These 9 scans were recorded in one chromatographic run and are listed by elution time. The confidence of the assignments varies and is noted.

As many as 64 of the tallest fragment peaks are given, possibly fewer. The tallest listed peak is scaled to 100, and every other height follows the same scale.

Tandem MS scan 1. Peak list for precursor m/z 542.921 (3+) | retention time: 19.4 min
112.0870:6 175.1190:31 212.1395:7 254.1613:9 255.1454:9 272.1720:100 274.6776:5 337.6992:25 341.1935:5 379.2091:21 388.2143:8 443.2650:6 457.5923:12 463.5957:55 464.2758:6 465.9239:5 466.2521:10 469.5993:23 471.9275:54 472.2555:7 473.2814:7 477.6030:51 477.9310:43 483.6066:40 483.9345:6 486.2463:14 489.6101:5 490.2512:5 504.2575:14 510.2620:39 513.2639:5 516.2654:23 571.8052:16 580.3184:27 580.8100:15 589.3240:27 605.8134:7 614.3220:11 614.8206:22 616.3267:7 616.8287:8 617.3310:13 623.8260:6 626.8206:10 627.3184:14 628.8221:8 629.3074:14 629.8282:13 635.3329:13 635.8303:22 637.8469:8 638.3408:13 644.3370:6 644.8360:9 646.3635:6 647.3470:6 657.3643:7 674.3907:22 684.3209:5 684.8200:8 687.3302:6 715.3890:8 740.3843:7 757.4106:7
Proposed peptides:
  [+304.2071]-SRGS[+79.9663]PRYS[+79.9663]PR (90%)
  [+304.2071]-S[+79.9663]RGSPRYS[+79.9663]PR (5%)
The fragments leave the site open.
Modified residues: a TMTpro tag on the N-terminus, phosphorylation on S4 and phosphorylation on S8
Bond coverage: 4 of 9
From protein: Serine/arginine-rich splicing factor 1 (SRSF1, Q07955)
Location: 231-240
Observed mass: 1625.741 Da
Peak identities under the best match: 272.17 y2; 510.26 precursor-98^3; 175.12 y1; 337.70 b4-98^2; 674.39 b4-98; 379.21 y6-98^2; 629.31 b8-98^2; 504.26 y4-98; 255.15 y2-17; 254.16 y2-18; 757.41 y6-98; 112.09 imm(R-17); 464.28 b6-98^2; 274.68 b2^2; 341.19 y3-98; 513.26 b6^2

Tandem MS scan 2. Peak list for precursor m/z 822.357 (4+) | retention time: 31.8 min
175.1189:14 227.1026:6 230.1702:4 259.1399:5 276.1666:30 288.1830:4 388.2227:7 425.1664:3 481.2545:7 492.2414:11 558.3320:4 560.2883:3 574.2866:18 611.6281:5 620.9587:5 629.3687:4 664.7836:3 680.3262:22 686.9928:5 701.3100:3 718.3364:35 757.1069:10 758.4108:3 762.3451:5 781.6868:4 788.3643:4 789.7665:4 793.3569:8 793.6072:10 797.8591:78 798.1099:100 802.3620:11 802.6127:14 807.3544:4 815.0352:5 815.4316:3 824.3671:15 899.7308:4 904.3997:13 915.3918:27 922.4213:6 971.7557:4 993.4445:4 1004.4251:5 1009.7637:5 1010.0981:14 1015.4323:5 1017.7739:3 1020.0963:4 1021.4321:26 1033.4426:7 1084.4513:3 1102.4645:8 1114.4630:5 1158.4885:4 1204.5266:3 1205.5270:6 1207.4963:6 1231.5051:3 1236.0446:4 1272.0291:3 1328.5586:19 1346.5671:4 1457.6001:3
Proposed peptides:
  [+304.2071]-GGRAEGEGEPDSEREPES[+79.9663]EGEPESETR (99%)
Modified residues: a TMTpro tag on the N-terminus and phosphorylation on S18
Bond coverage: 13 of 26
From protein: Transcription elongation factor A protein-like 2 (TCEAL2, Q9H3H9)
Location: 97-123
Observed mass: 3285.399 Da
Peak identities: 798.11 precursor-98^4 M+1; 797.86 precursor-98^4; 718.34 y6; 276.17 y2; 915.39 y16-98^2; 1021.43 y18-98^2; 680.33 b11^2; 1328.56 y12-98; 574.29 b9^2; 175.12 y1; 904.40 y8; 492.24 y4; 1102.46 y10-98; 481.25 b7^2; 388.22 b5^2; 1033.44 y9; 1207.50 y22-98^2; 922.42 b15-17^2; 227.10 internal-EP; 620.96 b15^3; 259.14 y2-17; 1015.43 y9-18; 1114.46 y20-98^2; 1004.43 b25^3; 788.36 b13^2; 629.37 b4-17; 558.33 b3-17; 807.35 y14-98^2; 288.18 b3^2; 1236.04 b21-98^2; 1457.60 y13-98; 701.31 y6-17; 1231.51 y11-98; 815.43 b6-17; 758.41 b5-17; 664.78 y12-98^2; 1272.03 y23-98^2

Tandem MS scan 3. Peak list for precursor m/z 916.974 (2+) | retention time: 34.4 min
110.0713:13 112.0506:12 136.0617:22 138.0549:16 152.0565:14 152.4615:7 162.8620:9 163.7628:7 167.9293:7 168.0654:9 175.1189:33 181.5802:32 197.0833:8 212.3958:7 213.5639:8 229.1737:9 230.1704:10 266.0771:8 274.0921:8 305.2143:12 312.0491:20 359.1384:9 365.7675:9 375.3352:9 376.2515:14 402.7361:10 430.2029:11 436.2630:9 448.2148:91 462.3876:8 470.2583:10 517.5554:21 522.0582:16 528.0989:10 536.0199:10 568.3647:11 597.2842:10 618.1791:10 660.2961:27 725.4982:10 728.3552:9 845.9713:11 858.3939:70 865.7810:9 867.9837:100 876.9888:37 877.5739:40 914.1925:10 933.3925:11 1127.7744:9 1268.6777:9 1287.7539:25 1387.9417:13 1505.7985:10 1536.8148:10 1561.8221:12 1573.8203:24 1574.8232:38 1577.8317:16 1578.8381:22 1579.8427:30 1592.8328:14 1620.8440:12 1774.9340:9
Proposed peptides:
  [+304.2071]-AK[+304.2071]S[+79.9663]PTPDGSER (99%)
Modified residues: a TMTpro tag on the N-terminus, a TMTpro tag on K2 and phosphorylation on S3
Bond coverage: 5 of 10
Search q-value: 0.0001
From protein: YTH domain-containing protein 1 (YTHDC1, Q96MU7)
Location: 144-154
Observed mass: 1831.933 Da
Peak identities: 867.98 precursor-98^2; 448.21 y4; 858.39 y8; 877.57 b3-98; 175.12 y1; 660.30 y6; 1287.75 b7-98; 376.25 b1; 305.21 intact tag; 430.20 y4-18

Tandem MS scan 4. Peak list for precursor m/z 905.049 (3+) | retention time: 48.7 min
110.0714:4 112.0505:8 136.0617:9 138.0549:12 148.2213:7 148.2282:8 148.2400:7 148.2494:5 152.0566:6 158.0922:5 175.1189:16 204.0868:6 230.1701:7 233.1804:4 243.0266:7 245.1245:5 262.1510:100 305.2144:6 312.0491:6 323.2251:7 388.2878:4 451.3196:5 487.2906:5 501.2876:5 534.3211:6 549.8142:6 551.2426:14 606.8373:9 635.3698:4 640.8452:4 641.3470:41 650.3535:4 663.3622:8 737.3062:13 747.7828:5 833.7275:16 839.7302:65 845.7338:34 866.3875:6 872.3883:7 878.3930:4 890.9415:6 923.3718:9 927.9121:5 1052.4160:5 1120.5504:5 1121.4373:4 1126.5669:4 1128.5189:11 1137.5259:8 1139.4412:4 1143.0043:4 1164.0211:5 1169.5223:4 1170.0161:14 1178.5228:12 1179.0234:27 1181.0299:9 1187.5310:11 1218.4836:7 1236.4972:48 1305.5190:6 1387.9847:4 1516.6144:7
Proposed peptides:
  [+304.2071]-TQEIS[+79.9663]RPNS[+79.9663]PSEGEGESSDSR (95%)
Modified residues: a TMTpro tag on the N-terminus, phosphorylation on S5 and phosphorylation on S9
Bond coverage: 10 of 20
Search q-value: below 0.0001
From protein: Arginine-glutamic acid dipeptide repeats protein (RERE, Q9P2R6)
Location: 671-691
Observed mass: 2712.125 Da
Peak identities: 262.15 y2; 1236.50 y12; 175.12 y1; 551.24 y5; 737.31 y7; 606.84 b8-98^2; 923.37 y9; 663.36 b3; 1516.61 y15-98; 872.39 precursor-98^3; 1218.48 y12-18; 549.81 b7-98^2; 534.32 b2; 305.21 intact tag; 1305.52 y13-98; 158.09 y1-17; 1052.42 y10; 501.29 b6-98^2; 245.12 y2-17; 1139.44 y11; 635.37 a3; 1121.44 y11-18

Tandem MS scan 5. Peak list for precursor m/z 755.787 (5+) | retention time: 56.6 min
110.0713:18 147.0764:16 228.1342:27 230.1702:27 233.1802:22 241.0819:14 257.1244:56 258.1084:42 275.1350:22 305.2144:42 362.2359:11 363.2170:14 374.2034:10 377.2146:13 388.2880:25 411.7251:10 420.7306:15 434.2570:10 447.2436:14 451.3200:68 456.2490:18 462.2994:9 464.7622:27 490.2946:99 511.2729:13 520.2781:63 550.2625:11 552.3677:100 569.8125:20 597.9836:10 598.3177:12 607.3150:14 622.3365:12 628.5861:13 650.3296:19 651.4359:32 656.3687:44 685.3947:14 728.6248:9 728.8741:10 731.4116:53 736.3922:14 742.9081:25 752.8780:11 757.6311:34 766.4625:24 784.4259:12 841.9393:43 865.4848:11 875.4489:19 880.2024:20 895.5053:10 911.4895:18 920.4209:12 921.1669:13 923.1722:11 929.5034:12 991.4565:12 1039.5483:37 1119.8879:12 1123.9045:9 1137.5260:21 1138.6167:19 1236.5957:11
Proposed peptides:
  [+304.2071]-ETSVSK[+304.2071]EDT[+79.9663]DHEEK[+304.2071]ASNEDVTK[+304.2071] (90%)
Modified residues: a TMTpro tag on the N-terminus, a TMTpro tag on K6, phosphorylation on T9, a TMTpro tag on K14 and a TMTpro tag on K22
Bond coverage: 10 of 21
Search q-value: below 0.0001
From protein: PC4 and SFRS1-interacting protein (PSIP1, O75475)
Location: 114-135
Observed mass: 3773.899 Da
Peak identities: 552.37 y2; 451.32 y1; 841.94 b10-98^2; 305.21 intact tag; 651.44 y3; 742.91 b8^2; 766.46 y4; 110.07 imm(H); 685.39 b7^2; 784.43 b9-98^2; 622.34 b3; 929.50 y11^2; 434.26 b1; 895.51 y5

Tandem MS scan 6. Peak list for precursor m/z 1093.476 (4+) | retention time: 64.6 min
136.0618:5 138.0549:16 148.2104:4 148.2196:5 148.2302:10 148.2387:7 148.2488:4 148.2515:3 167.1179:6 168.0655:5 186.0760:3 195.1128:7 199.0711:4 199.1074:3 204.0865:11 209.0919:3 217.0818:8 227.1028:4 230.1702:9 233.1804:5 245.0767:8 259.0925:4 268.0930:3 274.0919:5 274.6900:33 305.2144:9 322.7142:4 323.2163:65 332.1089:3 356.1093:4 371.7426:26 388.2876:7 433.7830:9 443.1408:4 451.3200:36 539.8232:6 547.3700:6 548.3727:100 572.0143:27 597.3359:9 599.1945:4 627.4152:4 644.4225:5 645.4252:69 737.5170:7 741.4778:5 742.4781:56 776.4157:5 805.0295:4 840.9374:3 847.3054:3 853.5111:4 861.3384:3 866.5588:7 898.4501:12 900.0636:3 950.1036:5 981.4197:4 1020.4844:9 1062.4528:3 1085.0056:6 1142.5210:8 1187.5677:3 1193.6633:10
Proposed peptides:
  [+304.2071]-K[+304.2071]EPDDSRDEDEDEDESSEEDS[+79.9663]EDEEPPPK[+304.2071] (35%)
  [+304.2071]-K[+304.2071]EPDDSRDEDEDEDES[+79.9663]SEEDSEDEEPPPK[+304.2071] (30%)
  [+304.2071]-K[+304.2071]EPDDSRDEDEDEDESS[+79.9663]EEDSEDEEPPPK[+304.2071] (30%)
The fragments leave the site open.
From protein: Heterochromatin protein 1-binding protein 3 (HP1BP3, Q5SSJ5)
Location: 426-454
Observed mass: 4369.875 Da
Peak identities under the best match: 548.37 y2; 645.43 y3; 323.22 y3^2; 742.48 y4; 451.32 y1; 274.69 y2^2; 371.74 y4^2; 898.45 b10^2; 1193.66 b5; 305.21 intact tag; 1020.48 b12^2; 597.34 b5^2; 433.78 b2^2; 1142.52 b14^2; 245.08 internal-DE; 217.08 internal-ES; 737.52 b1; 866.56 b2; 195.11 internal-PP; 1085.01 b13^2; 539.82 b4^2; 167.12 internal-PP-28; 776.42 b8^2; 259.09 internal-EE; 199.07 internal-ES-18; 227.10 internal-EP; 805.03 b15^3; 853.51 y5-18; 627.42 y3-18; 840.94 b9^2; 209.09 internal-EP-18; 332.11 internal-DES; 199.11 internal-EP-28

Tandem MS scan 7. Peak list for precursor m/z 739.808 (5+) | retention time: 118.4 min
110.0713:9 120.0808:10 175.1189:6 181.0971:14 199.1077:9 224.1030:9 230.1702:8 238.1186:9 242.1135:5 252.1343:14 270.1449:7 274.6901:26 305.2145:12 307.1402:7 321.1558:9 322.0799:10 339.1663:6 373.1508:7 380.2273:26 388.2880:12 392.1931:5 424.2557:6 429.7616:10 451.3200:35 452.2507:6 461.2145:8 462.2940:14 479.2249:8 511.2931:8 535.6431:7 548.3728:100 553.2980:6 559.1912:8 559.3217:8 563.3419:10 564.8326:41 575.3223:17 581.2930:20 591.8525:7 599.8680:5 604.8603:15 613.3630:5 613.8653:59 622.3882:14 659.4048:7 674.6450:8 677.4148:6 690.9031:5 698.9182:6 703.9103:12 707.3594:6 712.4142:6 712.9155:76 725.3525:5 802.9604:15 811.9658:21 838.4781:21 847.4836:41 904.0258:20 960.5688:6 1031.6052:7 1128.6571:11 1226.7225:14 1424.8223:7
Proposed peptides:
  [+304.2071]-K[+304.2071]ADTTTPTPTAILAPGS[+79.9663]PASPPGSLEPK[+304.2071] (60%)
  [+304.2071]-K[+304.2071]ADTTTPTPTAILAPGSPAS[+79.9663]PPGSLEPK[+304.2071] (30%)
The fragments leave the site open.
From protein: Bromodomain-containing protein 2 (BRD2, P25440)
Location: 282-309
Observed mass: 3694.004 Da
Peak identities under the best match: 548.37 y2; 712.92 b8^2; 613.87 b6^2; 847.48 b11^2; 564.83 y8^2; 451.32 y1; 274.69 y2^2; 838.48 b11-18^2; 811.97 b10^2; 581.29 internal-PPGSLE; 904.03 b12^2; 604.86 b6-18^2; 802.96 b10-18^2; 181.10 internal-TP-18; 1226.72 b6; 252.13 internal-PPG; 462.29 b3^2; 305.21 intact tag; 703.91 b8-18^2; 1128.66 y8; 322.08 internal-PGS[+79.9663]; 563.34 b5^2; 224.10 internal-PGS-18; 199.11 internal-TP; 1424.82 b8; 1031.61 y7; 270.14 internal-PTA; 659.40 y3-18; 339.17 internal-SPPG; 677.41 y3; 960.57 b13^2; 452.25 internal-PPGSL; 242.11 internal-PGS

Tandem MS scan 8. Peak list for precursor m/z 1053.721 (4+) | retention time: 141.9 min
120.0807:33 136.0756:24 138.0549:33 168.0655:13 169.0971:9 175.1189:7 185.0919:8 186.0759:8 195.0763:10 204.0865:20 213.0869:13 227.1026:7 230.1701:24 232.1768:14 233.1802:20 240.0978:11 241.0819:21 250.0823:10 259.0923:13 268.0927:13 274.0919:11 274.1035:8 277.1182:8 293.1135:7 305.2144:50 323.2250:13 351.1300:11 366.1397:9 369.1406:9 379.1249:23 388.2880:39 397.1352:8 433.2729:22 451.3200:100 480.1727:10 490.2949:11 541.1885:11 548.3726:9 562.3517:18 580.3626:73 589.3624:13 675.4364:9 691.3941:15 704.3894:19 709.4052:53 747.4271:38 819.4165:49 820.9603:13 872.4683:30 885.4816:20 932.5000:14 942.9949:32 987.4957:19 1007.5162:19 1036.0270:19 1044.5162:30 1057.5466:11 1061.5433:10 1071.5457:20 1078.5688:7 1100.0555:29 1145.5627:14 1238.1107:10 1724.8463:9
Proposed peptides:
  [+304.2071]-QGVDDIEK[+304.2071]FEDEGAGFEES[+79.9663]S[+79.9663]ETGDYEEK[+304.2071] (95%)
Modified residues: a TMTpro tag on the N-terminus, a TMTpro tag on K8, phosphorylation on S19, phosphorylation on S20 and a TMTpro tag on K28
Bond coverage: 23 of 27
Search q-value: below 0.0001
From protein: Microtubule-associated protein 1B (MAP1B, P46821)
Location: 918-945
Observed mass: 4210.855 Da
Peak identities: 451.32 y1; 580.36 y2; 709.41 y3; 305.21 intact tag; 819.42 b5; 747.43 b8^2; 120.08 imm(F); 942.99 b11^2; 1044.52 y6; 872.47 y4; 1100.06 b15^2; 136.08 imm(Y); 433.27 b1; 241.08 internal-EE-18; 885.48 b10^2; 1071.55 b14^2; 1036.03 b13^2; 987.50 y5; 704.39 b4; 1007.52 b12^2; 562.35 y2-18; 691.39 y3-18; 1145.56 y7; 932.50 b6; 820.96 b9^2; 259.09 internal-EE; 589.36 b3; 490.29 b2; 1061.54 b7; 1238.11 b17^2; 675.44 internal-IEK[+304.2071]; 274.10 internal-TGD; 277.12 internal-FE; 293.11 internal-YE

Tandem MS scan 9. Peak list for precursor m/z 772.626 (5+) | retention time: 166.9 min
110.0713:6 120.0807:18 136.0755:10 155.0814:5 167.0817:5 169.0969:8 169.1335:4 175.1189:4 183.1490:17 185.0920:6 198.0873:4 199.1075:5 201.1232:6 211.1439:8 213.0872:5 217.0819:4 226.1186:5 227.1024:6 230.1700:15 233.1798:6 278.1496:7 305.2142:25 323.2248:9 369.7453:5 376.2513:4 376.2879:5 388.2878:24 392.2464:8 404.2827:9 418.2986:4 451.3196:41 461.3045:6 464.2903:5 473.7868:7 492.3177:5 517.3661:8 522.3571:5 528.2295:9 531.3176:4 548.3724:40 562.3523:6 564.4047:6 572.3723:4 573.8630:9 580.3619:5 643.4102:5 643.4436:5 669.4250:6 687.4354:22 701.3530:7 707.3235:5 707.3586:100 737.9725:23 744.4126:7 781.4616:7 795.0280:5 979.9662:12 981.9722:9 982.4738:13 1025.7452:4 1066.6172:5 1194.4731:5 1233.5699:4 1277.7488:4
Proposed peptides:
  [+304.2071]-VIST[+79.9663]PPT[+79.9663]PIFPISDDVGAIPIK[+304.2071]HFPK[+304.2071] (65%)
  [+304.2071]-VIS[+79.9663]TPPT[+79.9663]PIFPISDDVGAIPIK[+304.2071]HFPK[+304.2071] (20%)
The fragments leave the site open.
From protein: Receptor-type tyrosine-protein phosphatase zeta (PTPRZ1, P23471)
Location: 1681-1706
Observed mass: 3858.094 Da
Peak identities under the best match: 451.32 y1; 548.37 y2; 305.21 intact tag; 737.97 y7^2; 687.44 b4-98; 120.08 imm(F); 528.23 internal-PISDD; 404.28 b1; 517.37 b2; 781.46 y16^3; 110.07 imm(H); 492.32 y7^3; 1066.62 y14^2; 376.29 a1; 643.44 internal-PIK[+304.2071]

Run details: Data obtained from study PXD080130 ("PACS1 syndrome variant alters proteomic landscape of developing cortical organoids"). Material from Homo sapiens was analysed. Recorded for this sample: material: cortical organoids. The proteins underwent trypsin digestion. Data were collected with HCD fragmentation on Orbitrap Fusion Lumos.